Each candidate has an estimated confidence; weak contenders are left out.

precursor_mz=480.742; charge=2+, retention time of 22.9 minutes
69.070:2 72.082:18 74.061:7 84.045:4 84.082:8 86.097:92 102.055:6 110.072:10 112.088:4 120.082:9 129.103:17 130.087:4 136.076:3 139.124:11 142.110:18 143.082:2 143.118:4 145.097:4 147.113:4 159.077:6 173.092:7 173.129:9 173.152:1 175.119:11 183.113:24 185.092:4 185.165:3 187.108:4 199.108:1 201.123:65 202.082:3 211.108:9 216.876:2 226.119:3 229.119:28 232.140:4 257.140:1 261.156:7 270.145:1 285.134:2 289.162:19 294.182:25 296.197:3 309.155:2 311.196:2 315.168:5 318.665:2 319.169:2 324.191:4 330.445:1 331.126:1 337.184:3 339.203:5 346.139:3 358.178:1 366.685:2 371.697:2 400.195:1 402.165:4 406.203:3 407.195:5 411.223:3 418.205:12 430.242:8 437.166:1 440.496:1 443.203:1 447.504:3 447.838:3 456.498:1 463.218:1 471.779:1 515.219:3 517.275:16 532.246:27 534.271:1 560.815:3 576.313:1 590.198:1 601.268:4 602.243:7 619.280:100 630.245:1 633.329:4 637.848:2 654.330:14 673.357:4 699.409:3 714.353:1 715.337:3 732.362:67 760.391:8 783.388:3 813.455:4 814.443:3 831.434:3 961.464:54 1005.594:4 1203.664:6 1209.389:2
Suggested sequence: EVISNEGGR
Reliability: 0.99
PTMs: none; Chemical formula: C38H65N13O16; Matched intensity: 55%; Bond coverage: 8 of 8; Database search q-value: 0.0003; From protein: Inactive tyrosine-protein kinase PEAK1 (PEAK1, Q9H792); Residues the ladder does not order: none
Annotation: [(72.08, "immonium V"), (84.05, "immonium E-H2O"), (86.10, "immonium L/I"), (102.06, "a1"), (112.09, "immonium R-NH3"), (175.12, "y1"), (201.12, "a2"), (202.08, "internal SN"), (211.11, "b2-H2O"), (229.12, "b2"), (232.14, "y2"), (289.16, "y3"), (315.17, "internal ISN"), (324.19, "b3-H2O"), (331.13, "internal SNE"), (366.69, "y7²⁺"), (400.20, "y4-H2O"), (411.22, "b4-H2O"), (418.21, "y4"), (515.22, "y5-NH3"), (532.25, "y5"), (601.27, "y6-H2O"), (619.28, "y6"), (714.35, "y7-H2O"), (715.34, "y7-NH3"), (732.36, "y7"), (831.43, "y8")]

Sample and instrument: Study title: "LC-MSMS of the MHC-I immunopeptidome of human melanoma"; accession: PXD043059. The sample material stems from Homo sapiens. Conditions of this sample: extract: MHC class I immunoprecipitated peptides. No protease was used to prepare these peptides. Mass spectrometer: orbitrap.